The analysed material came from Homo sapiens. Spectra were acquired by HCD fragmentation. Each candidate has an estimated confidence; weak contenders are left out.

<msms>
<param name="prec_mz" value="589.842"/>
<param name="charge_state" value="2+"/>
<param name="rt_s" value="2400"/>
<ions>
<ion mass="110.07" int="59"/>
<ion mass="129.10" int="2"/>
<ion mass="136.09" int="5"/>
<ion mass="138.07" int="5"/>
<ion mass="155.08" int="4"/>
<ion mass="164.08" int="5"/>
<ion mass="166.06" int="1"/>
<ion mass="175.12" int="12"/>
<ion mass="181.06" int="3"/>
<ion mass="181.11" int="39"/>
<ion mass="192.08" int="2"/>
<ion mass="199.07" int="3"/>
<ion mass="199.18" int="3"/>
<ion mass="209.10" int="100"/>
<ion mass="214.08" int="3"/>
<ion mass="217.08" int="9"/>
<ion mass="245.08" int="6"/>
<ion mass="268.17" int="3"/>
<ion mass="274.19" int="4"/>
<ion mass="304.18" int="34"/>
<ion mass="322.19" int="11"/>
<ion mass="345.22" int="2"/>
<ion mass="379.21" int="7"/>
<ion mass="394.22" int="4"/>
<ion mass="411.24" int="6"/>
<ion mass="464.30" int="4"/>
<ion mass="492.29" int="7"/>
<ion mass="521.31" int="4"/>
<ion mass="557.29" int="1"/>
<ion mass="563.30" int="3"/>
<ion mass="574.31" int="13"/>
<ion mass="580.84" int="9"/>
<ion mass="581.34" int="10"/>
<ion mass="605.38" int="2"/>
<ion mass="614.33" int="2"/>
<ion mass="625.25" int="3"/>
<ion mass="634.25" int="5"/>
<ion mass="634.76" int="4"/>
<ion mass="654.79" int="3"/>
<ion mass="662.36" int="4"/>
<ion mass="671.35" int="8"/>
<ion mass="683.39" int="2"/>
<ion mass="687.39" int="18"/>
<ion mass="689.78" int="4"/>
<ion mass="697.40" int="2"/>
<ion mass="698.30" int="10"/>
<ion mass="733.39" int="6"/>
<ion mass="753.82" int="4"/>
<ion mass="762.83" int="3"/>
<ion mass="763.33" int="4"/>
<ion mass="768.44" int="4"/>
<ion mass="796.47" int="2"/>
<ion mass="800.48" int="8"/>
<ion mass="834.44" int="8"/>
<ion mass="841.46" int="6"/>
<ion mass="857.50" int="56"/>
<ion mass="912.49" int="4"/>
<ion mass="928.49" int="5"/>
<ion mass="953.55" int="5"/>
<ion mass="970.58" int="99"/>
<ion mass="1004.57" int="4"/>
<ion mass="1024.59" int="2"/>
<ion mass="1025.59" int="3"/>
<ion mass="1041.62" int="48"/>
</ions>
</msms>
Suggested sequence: HALGLLYHVR (firm)
Source protein: Coatomer subunit gamma-1 (COPG1, Q9Y678)
Protein's organism: Homo sapiens
Stretches of unproven order: none
Marked peaks: imm. H 110.07, y1 175.12, a2 181.11, b2 209.10, y2 274.19, b3-H2O 304.18, b3 322.19, b4 379.21, y3-NH3 394.22, y3 411.24, a5 464.30, b5 492.29, y9++ 521.31, y4-NH3 557.29, y4 574.31, parent-H2O++ 580.84, parent-H2O++ 13C 581.34, b6 605.38, y5 687.39, b7 768.44, y6 800.48, y7 857.50, y8-NH3 953.55, y8 970.58, b9 1004.57, y9-NH3 1024.59, y9-NH3 13C 1025.59, y9 1041.62